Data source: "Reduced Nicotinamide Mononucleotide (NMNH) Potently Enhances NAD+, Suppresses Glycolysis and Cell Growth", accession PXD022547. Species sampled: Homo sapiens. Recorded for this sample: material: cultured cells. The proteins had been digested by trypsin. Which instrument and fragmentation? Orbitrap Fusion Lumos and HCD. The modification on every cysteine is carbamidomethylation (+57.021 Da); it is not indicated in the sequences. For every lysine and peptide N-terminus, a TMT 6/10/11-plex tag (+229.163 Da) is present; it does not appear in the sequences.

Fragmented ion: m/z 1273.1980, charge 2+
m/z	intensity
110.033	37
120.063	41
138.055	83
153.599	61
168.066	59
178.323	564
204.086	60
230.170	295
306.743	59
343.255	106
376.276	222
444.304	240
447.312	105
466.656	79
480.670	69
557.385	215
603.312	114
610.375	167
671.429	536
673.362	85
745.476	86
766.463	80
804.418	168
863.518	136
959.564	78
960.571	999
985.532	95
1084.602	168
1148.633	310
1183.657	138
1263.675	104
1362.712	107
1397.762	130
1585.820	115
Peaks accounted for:
376.276  y1 +K
610.375  y3 +SF
766.463  y5 +GV
863.518  y6 +P
960.571  y7 +P
1148.633  y9 +GM
343.255  b1 +I
444.304  b2 +T
557.385  b3 +I
671.429  b4 +N
985.532  b7 +PGC
1084.602  b8 +V
1183.657  b9 +V
1397.762  b11 +VD
1585.820  b13 +GM
230.170  whole tag
Possible identities:
1. ITINPGCVVVDGMPPGVSFK (very strong, 99%)
PTMs: only the fixed ones
Monoisotopic mass: 2544.3850 Da
Precursor mass error: -1.4 ppm
Share of listed intensity explained: 67%
Protein: General transcription factor II-I (GTF2I, P78347)
Location: 897-916
Protein's organism: Homo sapiens
Stretches of unproven order: P5-C7, V10-D11, G12-M13, G16-V17, S18-F19